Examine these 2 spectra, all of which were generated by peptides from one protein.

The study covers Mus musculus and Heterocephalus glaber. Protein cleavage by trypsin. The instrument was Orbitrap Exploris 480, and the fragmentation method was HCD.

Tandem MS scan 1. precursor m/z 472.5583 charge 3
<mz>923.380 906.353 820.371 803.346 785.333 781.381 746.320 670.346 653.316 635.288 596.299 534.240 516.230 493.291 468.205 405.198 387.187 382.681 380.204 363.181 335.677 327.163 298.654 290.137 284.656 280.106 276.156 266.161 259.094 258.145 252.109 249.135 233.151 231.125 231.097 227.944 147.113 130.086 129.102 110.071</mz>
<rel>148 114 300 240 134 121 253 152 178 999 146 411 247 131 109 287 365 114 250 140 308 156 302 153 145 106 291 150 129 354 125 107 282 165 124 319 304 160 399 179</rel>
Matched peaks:
y1	147.113
y2	276.156
y3	405.198
y4	534.240
y5	635.288
y7	820.371
y8	923.380
b2	266.161
b3	380.204
b4	493.291
b5	596.299
b5 2+	298.654
b6	653.316
b6 2+	327.163
b7	781.381
y1-H2O	129.102
y1-NH3	130.086
y2-H2O	258.145
y3-H2O	387.187
y4-H2O	516.230
y6-NH3	746.320
y7-NH3	803.346
y8-NH3	906.353
b2-NH3	249.135
b3-NH3	363.181
b5-NH3 2+	290.137
b7-NH3 2+	382.681
int(TE)	231.097
int(HN)	252.109
int(EE)	259.094
int(HNLC)	468.205
imm. H	110.071
Possible identities:
#1 KHNLCGQTEEEK, very strong

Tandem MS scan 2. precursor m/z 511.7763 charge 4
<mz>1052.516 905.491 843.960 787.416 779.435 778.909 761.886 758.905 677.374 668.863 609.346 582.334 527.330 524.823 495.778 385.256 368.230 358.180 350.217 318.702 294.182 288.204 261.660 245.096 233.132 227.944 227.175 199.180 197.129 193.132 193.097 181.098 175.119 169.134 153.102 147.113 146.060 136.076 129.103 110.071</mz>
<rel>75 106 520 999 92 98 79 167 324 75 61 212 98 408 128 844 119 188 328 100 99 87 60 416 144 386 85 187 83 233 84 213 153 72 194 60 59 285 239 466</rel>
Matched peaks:
y1	175.119
y2	288.204
y3	385.256
y3 2+	193.132
y4 2+	261.660
y5	609.346
y9 2+	524.823
y9 3+	350.217
y10 2+	582.334
y11 2+	677.374
y12 2+	758.905
y13 2+	787.416
y14 2+	843.960
b2	245.096
b3	358.180
b13 2+	761.886
y3-NH3	368.230
y11-NH3 2+	668.863
y13-NH3 2+	778.909
b2-CH4SO	181.098
b3-CH4SO	294.182
p-CH4SO 4+	495.778
int(IL-CO)	199.180
int(IL)	227.175
imm. H	110.071
imm. Y	136.076
Possible identities:
#1 PM(+15.99)ILGYW(+3.99)DLRGISHPIR, strong

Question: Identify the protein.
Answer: Glutathione S-transferase (LOC101705794, A0AAX6PK27, Heterocephalus glaber).

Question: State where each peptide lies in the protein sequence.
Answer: PMILGYWDLRGISHPIR (2-18), KHNLCGQTEEEK (85-96).

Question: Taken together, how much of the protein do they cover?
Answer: 29 of 220 residues covered (13%).